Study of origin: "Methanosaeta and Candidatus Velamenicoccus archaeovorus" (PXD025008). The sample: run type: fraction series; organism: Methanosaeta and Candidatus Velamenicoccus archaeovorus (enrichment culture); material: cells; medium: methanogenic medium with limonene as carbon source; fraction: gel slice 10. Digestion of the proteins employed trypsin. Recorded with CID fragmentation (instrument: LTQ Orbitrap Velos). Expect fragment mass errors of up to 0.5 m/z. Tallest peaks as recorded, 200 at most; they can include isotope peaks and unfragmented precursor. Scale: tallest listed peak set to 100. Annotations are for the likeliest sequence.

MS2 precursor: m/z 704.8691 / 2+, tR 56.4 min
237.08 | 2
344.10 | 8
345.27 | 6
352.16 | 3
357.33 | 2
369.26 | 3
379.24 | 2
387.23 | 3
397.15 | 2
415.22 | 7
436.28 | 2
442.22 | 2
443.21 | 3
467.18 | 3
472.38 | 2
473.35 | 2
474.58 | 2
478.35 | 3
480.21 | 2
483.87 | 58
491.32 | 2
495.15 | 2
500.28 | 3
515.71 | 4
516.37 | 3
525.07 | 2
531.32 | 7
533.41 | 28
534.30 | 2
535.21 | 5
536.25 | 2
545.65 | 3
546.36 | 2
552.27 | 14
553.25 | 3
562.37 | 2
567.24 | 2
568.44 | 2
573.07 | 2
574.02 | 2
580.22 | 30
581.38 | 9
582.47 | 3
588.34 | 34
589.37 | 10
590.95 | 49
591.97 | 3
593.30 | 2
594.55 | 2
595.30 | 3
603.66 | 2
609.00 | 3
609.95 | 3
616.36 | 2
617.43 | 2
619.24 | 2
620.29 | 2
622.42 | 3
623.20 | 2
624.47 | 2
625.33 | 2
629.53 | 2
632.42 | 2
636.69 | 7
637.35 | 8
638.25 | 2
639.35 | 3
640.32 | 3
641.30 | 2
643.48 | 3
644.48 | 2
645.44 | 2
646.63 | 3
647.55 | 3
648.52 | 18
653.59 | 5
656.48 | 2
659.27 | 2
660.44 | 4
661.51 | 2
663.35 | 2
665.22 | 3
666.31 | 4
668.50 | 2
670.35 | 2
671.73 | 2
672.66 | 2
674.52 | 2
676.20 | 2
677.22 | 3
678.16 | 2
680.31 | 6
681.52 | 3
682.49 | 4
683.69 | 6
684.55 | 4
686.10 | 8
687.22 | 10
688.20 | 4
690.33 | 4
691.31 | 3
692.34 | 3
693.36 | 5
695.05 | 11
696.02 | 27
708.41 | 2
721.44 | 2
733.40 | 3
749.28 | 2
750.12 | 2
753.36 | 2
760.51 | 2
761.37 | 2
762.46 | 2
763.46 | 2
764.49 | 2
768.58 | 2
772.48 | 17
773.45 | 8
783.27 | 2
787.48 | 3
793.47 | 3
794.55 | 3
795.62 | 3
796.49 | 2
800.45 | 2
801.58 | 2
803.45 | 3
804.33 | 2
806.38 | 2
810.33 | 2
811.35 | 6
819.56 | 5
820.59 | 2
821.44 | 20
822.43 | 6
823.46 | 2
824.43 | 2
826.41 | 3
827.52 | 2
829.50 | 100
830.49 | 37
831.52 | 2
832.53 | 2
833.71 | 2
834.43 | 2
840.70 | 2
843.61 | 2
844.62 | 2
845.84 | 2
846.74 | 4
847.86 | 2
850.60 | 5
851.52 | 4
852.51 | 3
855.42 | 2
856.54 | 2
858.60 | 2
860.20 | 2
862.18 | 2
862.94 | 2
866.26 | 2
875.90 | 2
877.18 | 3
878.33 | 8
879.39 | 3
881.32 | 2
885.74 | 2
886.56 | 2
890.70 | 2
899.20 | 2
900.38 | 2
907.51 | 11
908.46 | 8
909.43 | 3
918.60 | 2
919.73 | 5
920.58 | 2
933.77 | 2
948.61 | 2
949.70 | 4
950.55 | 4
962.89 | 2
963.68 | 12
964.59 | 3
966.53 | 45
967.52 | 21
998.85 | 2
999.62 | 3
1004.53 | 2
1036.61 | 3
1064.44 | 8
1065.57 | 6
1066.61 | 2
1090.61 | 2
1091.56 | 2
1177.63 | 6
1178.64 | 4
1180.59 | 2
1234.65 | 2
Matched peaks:
b3	344.10
y3	345.27
b4	443.21
y9²⁺	483.87
y4	531.32
y10²⁺	533.41
a5	552.27
b5-H2O	562.37
b5	580.22
b5+i	581.38
y5	588.34
y5+i	589.37
y11²⁺	590.95
b6	637.35
b6+i	638.25
y12²⁺	648.52
b7-H2O	690.33
p-H2O²⁺	696.02
y7	772.48
y7+i	773.45
b8-H2O	803.45
b8	821.44
b8+i	822.43
y8	829.50
y8+i	830.49
y9	966.53
y9+i	967.52
b10	1064.44
b11	1177.63
b11+i	1178.64
What it could be:
* IDDVHGALGWLGR (confident)
Modified residues: none | Molecular formula: C63H97N19O18 | Matched intensity: 55% | Residues whose order the peaks leave open: A7-L8, G12-R13